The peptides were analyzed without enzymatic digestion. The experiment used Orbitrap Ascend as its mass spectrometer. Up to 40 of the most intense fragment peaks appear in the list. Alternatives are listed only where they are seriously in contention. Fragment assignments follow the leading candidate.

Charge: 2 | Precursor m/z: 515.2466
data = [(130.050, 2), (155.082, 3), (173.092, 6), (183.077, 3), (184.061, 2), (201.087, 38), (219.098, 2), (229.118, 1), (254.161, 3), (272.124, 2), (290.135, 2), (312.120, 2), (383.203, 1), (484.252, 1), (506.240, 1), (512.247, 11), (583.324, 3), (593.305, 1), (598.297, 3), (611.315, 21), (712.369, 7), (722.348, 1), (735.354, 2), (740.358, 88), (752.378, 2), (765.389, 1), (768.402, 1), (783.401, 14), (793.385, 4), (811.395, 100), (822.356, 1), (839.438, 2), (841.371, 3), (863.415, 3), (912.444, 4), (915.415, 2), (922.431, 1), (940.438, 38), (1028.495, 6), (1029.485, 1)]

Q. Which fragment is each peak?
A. y2 +EA = 219.098, y3 +A = 290.135, b2 +RP = 254.161, b3 +E = 383.203, b4 +E = 512.247, b5 +V = 611.315, b6 +E = 740.358, b7 +A = 811.395, b8 +E = 940.438, y2-H2O = 201.087, y3-H2O = 272.124, b5-H2O = 593.305, b6-H2O = 722.348, b7-H2O = 793.385, b8-H2O = 922.431, a4 = 484.252, a5 = 583.324, a7 = 783.401, a8 = 912.444, precursor-H2O++ = 506.240, precursor = 1029.485, internal-EV = 229.118

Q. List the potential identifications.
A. RPEEVEAEA [99%]

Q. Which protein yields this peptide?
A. Dihydropyrimidinase-related protein 2 (DPYSL2, Q16555), residues 227 to 235.

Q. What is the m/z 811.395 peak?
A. m/z 811.395 is b7: the first 7 residues (RPEEVEA), charge 1+.

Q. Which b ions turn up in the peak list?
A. b2, b3, b4, b5, b6, b7 and b8.

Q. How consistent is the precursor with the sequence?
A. The m/z should be 515.2460 in theory, so the error is +1.2 ppm.